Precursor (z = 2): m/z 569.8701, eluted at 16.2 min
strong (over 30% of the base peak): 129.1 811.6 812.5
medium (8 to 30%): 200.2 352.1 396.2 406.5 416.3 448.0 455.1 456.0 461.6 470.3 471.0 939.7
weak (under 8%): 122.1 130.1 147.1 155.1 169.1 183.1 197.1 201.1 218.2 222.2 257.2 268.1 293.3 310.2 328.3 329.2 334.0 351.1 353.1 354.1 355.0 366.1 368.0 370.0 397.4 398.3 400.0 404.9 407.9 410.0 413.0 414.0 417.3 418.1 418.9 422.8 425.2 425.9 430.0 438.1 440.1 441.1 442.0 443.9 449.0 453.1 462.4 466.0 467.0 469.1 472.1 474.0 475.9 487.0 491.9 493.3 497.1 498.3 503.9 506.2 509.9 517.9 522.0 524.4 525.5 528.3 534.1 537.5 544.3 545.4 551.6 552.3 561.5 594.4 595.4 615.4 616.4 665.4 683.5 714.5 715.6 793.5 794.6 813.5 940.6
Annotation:
y1 +K	147.1
y4 +PTA	416.3
y5 +K	544.3
y6 +A	615.4
y7 +V	714.5
y8 +P	811.6
y8^2	406.5
y9 +K	939.7
y9^2	470.3
b2 +AK	200.2
b3 +K	328.3
b5 +PV	524.4
y1-H2O	129.1
y4-H2O	398.3
y8-H2O	793.5
b2-NH3	183.1
b3-H2O	310.2
b9^2 or y9-H2O^2	461.6
y4 M+1	417.3
y5 M+1	545.4
y6 M+1	616.4
y7 M+1	715.6
y8 M+1	812.5
y9 M+1	940.6
Hits:
- AKKPVAKPTAK	almost certain, 99%
Modified residues: none | Formula: C52H95N15O13 | Calculated mass: 1137.7234 Da | Mass error: +2.0 ppm | Share of listed intensity explained: 61% | Bonds covered: 7 of 10 | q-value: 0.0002 | Protein match: Uncharacterized protein (Tb03.30P12.1020, Q57ZA6) | Species: Trypanosoma brucei | Measured neutral mass: 1137.726 Da | Order not shown by the fragments: A1-K2, P8-A10

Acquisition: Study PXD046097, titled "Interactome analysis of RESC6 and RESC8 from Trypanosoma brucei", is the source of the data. Biological source: Trypanosoma brucei. Peptides were produced with trypsin as the protease. The instrument in this experiment was Orbitrap Fusion Lumos; ions were fragmented by HCD. Fragments were measured at unit resolution, so match them within 0.5 m/z.